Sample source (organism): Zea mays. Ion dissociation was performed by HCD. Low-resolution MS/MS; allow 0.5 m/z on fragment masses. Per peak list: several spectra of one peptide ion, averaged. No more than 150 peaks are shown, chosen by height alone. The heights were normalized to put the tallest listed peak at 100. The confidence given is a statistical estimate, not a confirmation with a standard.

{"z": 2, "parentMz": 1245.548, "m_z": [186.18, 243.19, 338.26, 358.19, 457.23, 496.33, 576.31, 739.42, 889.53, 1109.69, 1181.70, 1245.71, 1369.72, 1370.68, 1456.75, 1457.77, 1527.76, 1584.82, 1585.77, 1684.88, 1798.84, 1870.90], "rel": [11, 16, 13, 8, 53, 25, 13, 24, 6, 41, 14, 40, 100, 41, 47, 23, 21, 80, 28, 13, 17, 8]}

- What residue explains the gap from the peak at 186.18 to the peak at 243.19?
  Spacing 57.01 -> glycine (G), residue mass 57.02.

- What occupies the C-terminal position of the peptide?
  Arginine (R).

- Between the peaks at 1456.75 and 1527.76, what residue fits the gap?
  For a gap of 71.01, the match is alanine (A), with residue mass 71.04.

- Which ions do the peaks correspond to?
  1369.72 y12, 1584.82 y15, 457.23 b5-NH3, 1456.75 y13, 1109.69 y10, 1370.68 y12 M+1, 1585.77 y15 M+1, 496.33 y4, 739.42 y6, 1457.77 y13 M+1, 1527.76 y14, 1798.84 y17, 243.19 b3, 1181.70 y23 2+, 338.26 y2, 186.18 b2, 889.53 b9-NH3

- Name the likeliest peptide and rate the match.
  QGGC(cam)AFADVGASPYGANQGWASYR [0.99]

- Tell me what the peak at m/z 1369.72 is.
  m/z 1369.72 is y12: the last 12 residues (PYGANQGWASYR), charge 1+.

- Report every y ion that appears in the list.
  y2, y4, y6, y10, y12, y13, y14, y15, y17 and y23.

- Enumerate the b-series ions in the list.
  b2 and b3.